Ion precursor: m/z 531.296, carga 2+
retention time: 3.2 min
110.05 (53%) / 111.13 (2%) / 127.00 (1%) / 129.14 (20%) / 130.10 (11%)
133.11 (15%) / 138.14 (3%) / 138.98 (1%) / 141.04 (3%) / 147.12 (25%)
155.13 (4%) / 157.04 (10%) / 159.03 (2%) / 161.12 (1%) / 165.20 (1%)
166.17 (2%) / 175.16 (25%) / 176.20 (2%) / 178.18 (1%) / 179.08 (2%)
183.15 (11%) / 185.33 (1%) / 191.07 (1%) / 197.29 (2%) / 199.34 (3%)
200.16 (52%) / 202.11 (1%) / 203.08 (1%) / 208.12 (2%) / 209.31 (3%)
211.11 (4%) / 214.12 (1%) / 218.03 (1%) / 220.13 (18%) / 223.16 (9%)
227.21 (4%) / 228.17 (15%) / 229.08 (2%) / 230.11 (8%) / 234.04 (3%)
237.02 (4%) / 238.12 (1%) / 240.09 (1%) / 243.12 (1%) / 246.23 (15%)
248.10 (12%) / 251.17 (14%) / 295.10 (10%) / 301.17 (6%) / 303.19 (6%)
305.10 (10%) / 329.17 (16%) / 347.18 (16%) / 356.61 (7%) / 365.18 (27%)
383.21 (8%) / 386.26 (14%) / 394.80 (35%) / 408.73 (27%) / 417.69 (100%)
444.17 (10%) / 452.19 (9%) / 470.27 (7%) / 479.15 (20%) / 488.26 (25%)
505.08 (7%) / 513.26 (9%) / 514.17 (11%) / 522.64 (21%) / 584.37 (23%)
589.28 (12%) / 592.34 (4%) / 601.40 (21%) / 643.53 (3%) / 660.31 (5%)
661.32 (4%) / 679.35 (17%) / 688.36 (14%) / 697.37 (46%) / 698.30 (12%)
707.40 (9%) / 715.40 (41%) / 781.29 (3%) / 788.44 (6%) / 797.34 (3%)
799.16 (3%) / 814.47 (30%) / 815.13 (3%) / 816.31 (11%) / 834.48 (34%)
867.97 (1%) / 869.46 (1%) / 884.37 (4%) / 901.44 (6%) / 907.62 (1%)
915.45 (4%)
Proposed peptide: NLHLNSHVK, very high
Chemical formula: C46H76N16O13 | Explained intensity: 48% | Backbone bonds with an ion: 7 of 8 | Order taken from the database: N1-L2
Explained peaks:
| m/z | ion |
|---|---|
| 147.12 | y(1) |
| 246.23 | y(2) |
| 383.21 | y(3) |
| 470.27 | y(4) |
| 584.37 | y(5) |
| 697.37 | y(6) |
| 834.48 | y(7) |
| 417.69 | y(7)^2 |
| 228.17 | b(2) |
| 365.18 | b(3) |
| 592.34 | b(5) |
| 679.35 | b(6) |
| 816.31 | b(7) |
| 915.45 | b(8) |
| 129.14 | y(1)-H2O |
| 211.11 | b(2)-NH3 |
| 347.18 | b(3)-H2O |
| 200.16 | a(2) |
| 788.44 | a(7) |
| 408.73 | b(7)^2 or y(7)-H2O^2 |
| 110.05 | immonium H |
| 698.30 | y(6) isotope |

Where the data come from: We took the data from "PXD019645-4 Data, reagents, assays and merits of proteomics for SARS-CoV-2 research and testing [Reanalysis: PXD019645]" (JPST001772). The proteins underwent trypsin digestion. Instrument | Orbitrap Fusion Lumos. Fragment masses are of low resolution, good to about 0.5 m/z.